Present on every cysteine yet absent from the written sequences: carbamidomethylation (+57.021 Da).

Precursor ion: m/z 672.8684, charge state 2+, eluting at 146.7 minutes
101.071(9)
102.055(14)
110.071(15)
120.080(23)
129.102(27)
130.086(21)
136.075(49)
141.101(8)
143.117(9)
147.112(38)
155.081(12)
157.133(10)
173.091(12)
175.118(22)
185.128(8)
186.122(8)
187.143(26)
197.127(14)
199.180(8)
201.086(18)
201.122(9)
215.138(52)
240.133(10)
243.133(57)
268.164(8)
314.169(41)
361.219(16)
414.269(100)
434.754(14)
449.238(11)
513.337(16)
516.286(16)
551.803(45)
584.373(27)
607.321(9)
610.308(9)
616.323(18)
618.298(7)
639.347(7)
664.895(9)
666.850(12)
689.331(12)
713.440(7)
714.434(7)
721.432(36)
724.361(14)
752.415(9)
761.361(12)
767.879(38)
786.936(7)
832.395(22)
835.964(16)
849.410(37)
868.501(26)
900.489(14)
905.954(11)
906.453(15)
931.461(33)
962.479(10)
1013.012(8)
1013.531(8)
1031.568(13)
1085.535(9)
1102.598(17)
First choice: LEAYFHAVPGIK
Estimated confidence: 70%
Lower-ranked matches: LEAYFHAVPGLK (30%)
The I/L forms fit the peaks equally well.
Neutral mass: 1343.722 Da
Peak labels, taking the likeliest candidate:
- 102.055: imm E
- 110.071: imm H
- 120.080: imm F
- 129.102: y1-H2O
- 130.086: y1-NH3
- 136.075: imm Y
- 147.112: y1
- 155.081: internal PG
- 173.091: internal EA-CO
- 197.127: internal VP
- 201.086: internal EA
- 215.138: a2
- 243.133: b2
- 268.164: internal AVP
- 314.169: b3
- 361.219: y7++
- 414.269: y4
- 434.754: y8++
- 513.337: y5
- 516.286: y9++
- 551.803: y10++
- 584.373: y6
- 607.321: y11-H2O++
- 616.323: y11++
- 721.432: y7
- 761.361: b6
- 832.395: b7
- 868.501: y8
- 931.461: b8
- 1031.568: y9
- 1085.535: b10
- 1102.598: y10

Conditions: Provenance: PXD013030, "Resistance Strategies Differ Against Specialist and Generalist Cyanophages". The sample: organism: Synechococcus; treatment: cyanophage infection. The protease used was trypsin. The measurements used Q Exactive as the mass spectrometer and HCD for fragmentation.